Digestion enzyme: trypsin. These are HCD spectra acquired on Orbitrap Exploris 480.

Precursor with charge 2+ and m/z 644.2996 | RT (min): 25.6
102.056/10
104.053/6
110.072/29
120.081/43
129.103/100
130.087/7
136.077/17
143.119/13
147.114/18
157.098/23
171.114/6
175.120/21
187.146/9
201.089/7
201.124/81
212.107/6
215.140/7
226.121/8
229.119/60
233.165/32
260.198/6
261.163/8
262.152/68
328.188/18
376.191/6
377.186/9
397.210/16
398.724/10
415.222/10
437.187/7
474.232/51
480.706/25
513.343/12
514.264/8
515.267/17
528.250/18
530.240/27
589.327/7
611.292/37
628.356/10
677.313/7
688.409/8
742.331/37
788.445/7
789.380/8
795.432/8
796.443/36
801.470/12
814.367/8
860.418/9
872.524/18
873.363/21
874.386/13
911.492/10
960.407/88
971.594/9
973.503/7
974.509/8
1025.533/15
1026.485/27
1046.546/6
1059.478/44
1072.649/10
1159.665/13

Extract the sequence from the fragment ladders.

In neutral form, the 2+ precursor at m/z 644.2996 has a mass of 1286.585 Da.

y-ion ladder, read starting at the C-terminus, from H2O plus a proton (19.018):
y1 175.120: +156.102 = R
y2 262.152: +87.032 = S
y4 474.232: +212.080 = possibly D + P (order not shown)
y5 611.292: +137.060 = H
y6 742.331: +131.039 = M
y8 960.407: +218.076 = possibly A + M(+15.99), or M + S (order not shown)
y9 1059.478: +99.071 = V
Beyond the last y ion, up to the whole peptide (MH+): 228.11 = possibly D + L/I, or E + V (order not shown)

b ladder as read from the N-terminus, with a proton (1.007) as the base:
b2 229.119: +228.112 = possibly D + L/I, or E + V, or M + P (order not shown)
b3 328.188: +99.069 = V
b4 415.222: +87.034 = S
b(n) 814.367: +399.145 = unidentified residues

Given the precursor mass, the b ion at 415.222 and the y ion at 742.331 break bonds that are 131.05 apart: M

Reading, N- to C-terminus: [228.112 Da]VSMMH[212.080 Da]SR (unresolved stretches are given as masses).

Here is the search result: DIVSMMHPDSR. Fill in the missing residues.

The gap of 228.112 is DI, calculated 228.111.
The gap of 212.080 is PD, calculated 212.080.
The peptide's calculated mass is 1286.575 Da.

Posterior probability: 0.99
Assigned peaks:
- y8, 960.407
- a2, 201.124
- y2, 262.152
- b2, 229.119
- y4, 474.232
- y9, 1059.478
- y5, 611.292
- y6, 742.331
- imm H, 110.072
- y9++, 530.240
- y8++, 480.706
- y1, 175.120
- b3, 328.188
- b5-H2O, 528.250
- b4-H2O, 397.210
- b4, 415.222
- b7, 814.367
- y7++, 437.187
- imm M, 104.053